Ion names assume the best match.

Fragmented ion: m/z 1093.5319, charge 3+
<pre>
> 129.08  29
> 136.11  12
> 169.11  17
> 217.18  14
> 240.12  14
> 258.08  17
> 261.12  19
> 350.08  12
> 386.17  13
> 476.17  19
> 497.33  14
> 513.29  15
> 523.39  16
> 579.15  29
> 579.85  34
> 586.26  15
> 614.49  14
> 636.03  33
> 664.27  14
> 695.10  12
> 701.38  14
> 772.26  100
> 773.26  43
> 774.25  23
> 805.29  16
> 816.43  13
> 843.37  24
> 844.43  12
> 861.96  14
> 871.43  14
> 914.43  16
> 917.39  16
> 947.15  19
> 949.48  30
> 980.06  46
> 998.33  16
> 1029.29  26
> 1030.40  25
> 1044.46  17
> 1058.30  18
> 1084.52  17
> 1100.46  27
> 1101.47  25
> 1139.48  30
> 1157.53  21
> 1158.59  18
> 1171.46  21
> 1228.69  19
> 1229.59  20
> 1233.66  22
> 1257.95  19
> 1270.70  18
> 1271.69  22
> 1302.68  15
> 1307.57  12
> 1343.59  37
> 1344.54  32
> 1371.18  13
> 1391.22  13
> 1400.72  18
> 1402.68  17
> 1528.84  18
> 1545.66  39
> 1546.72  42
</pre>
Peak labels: y4 476.17, y7 772.26, y8 843.37, y9 914.43, y10 1029.29, y11 1100.46, y12 1171.46, y14 1343.59, y31^2+ 1546.72, b8 816.43, b9 917.39, b11^2+ 523.39, b12^2+ 579.85, b13 1271.69, b14 1402.68, b27^2+ 1302.68, y1-18 129.08, b2-18 169.11, a3 or y2-18 258.08, b6 or y5-18 586.26, y7 13C 773.26, y8 13C 844.43, y14 13C 1344.54
Proposed peptide: VSVGDKTQ[Deamidated]TGALIMIFDSADGAADAAPAQAEEK (85%); else VSVGDKTQTGALIMIFDSADGAADAAPAQAEEK picked at isotope +1 (5%)
Deamidation and a 13C precursor both add about 1 Da.
Modified residues: deamidation on Q8; Intensity explained: 44%; Neutral mass: 3277.574 Da; Residues the ladder does not order: V1-S2, V3-Q8, G10-A11, I15-A19, D20-G21, A28-Q29, A30-K33

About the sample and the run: Digestion: trypsin. Instrument: Orbitrap Fusion, HCD. Low-resolution MS/MS; allow 0.5 m/z on fragment masses.